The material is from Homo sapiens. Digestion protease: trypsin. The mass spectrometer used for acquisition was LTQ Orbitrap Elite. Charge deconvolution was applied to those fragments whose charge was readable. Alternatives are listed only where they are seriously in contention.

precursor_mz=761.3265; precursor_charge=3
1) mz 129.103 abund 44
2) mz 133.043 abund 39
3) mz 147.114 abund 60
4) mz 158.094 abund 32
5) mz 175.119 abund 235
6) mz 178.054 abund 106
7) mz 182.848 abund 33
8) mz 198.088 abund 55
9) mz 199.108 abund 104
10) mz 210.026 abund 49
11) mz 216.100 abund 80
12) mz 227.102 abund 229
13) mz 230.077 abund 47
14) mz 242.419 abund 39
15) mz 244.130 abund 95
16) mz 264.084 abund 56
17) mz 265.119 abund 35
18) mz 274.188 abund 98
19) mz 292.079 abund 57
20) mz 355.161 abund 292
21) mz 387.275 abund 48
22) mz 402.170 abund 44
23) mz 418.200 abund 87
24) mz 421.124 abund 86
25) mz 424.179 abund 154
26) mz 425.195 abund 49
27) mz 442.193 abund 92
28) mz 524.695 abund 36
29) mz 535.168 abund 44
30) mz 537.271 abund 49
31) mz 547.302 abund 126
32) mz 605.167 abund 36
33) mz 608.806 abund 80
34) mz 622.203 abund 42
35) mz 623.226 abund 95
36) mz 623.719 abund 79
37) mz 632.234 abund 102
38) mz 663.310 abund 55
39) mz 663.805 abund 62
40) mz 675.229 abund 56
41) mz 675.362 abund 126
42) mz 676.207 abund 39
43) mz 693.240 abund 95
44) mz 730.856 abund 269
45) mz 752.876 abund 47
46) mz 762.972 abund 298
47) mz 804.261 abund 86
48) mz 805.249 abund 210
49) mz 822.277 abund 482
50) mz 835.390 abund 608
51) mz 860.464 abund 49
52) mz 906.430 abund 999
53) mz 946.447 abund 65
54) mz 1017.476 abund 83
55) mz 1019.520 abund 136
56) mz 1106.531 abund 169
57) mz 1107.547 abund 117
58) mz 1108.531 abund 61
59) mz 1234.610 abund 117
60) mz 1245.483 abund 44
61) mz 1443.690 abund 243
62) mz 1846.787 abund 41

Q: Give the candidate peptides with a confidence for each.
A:
* C[Carbamidomethyl]MENSAEPEQSLAC[Carbamidomethyl]QC[Carbamidomethyl]LVR (prob. 99%)

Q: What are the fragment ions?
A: 133.043 is a_1; 158.094 is y_1-NH3; 175.119 is y_1; 198.088 is QS-H2O internal; 199.108 is EP-CO internal; 216.100 is QS internal; 227.102 is EP internal; 264.084 is a_2; 274.188 is y_2; 292.079 is b_2; 355.161 is PEQ internal; 387.275 is y_3; 418.200 is y_6^2+; 421.124 is b_3; 442.193 is PEQS internal; 535.168 is b_4; 547.302 is y_4; 605.167 is b_5-NH3; 608.806 is y_10-H2O^2+; 622.203 is b_5; 675.229 is b_6-H2O; 675.362 is y_5; 676.207 is b_6-NH3; 693.240 is b_6; 730.856 is y_12^2+; 804.261 is b_7-H2O; 805.249 is b_7-NH3; 822.277 is b_7; 835.390 is y_6; 906.430 is y_7; 1019.520 is y_8; 1106.531 is y_9; 1234.610 is y_10; 1443.690 is y_12-NH3

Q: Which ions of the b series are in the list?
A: b2, b3, b4, b5, b6 and b7.

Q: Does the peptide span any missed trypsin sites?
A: Missed cleavages: none.

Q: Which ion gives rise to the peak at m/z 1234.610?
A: You are looking at y_10 at m/z 1234.610, which corresponds to the last 10 residues (QSLACQCLVR), charge 1+.

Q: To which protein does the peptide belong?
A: Beta-lactoglobulin (LGB, P02754, Bos taurus), residues 122 to 140.